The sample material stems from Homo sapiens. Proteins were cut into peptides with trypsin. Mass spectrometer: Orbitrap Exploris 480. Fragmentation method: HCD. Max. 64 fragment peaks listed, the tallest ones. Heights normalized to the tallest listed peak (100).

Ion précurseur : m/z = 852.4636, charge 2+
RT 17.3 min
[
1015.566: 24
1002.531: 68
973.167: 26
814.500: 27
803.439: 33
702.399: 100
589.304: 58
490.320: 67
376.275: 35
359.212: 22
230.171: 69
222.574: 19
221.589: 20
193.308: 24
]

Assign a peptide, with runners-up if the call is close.
1. [TMT6plex]-ETEITAQPDGGK[TMT6plex]: 0.99

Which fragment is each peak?
702.40 b4; 230.17 tag ion; 1002.53 b7; 490.32 y3; 589.30 b3; 376.28 y1; 803.44 b5; 359.21 b1